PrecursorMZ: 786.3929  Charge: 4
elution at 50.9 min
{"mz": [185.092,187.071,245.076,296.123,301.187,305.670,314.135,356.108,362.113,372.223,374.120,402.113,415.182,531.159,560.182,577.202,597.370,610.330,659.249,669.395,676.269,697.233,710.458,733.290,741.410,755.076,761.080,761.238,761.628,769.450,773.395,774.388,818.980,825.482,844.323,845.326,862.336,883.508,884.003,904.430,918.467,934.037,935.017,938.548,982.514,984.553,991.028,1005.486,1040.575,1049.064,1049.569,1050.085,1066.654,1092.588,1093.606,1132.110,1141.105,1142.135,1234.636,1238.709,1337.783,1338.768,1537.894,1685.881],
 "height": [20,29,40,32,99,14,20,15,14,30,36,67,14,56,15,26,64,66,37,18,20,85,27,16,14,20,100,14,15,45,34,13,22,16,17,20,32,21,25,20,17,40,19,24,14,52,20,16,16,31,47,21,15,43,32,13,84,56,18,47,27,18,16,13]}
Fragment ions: y3 301.187 | y4 372.223 | y6 597.370 | y7 710.458 | y8 825.482 | y10 1066.654 | y12 1238.709 | y13 1337.783 | y13^2+ 669.395 | y15 1537.894 | y15^2+ 769.450 | y16^2+ 818.980 | y17^2+ 883.508 | y18^2+ 934.037 | y19^2+ 984.553 | y20^2+ 1049.064 | y21^2+ 1092.588 | y22^2+ 1141.105 | y22^3+ 761.080 | b3 362.113 | b6 577.202 | b7 676.269 | b8 733.290 | b9 862.336 | y20-NH3^2+ 1040.575 | y22-H2O^2+ 1132.110 | b6-NH3 560.182 | b7-NH3 659.249 | b9-H2O 844.323 | internal PS 185.092 | internal GE 187.071 | internal EPS-H2O 296.123 | internal EPS 314.135 | internal PSET 415.182 | y17^2+ 13C 884.003 | y20^2+ 13C 1049.569
Plausible peptides:
  C(+57.02)SNSAGVGEPSETTEVTVVGDKLDIPKAPGK (prob. 99%)
Mods: carbamidomethylation on C1 | Elemental formula: C132H220N36O50S | Mass error: -2.4 ppm | Explained intensity: 60% | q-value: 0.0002 | Organism: Mus musculus

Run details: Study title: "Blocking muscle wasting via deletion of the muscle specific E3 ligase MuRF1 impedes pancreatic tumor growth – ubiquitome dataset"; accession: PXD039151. Material from Mus musculus was analysed. Experimental condition: material: tibialis anterior muscle (pooled); extract: diGly (K-ε-GG) ubiquitin remnant peptide enrichment. Enzyme used for proteolysis: trypsin. Acquisition details: instrument Orbitrap Fusion Lumos, fragmentation HCD.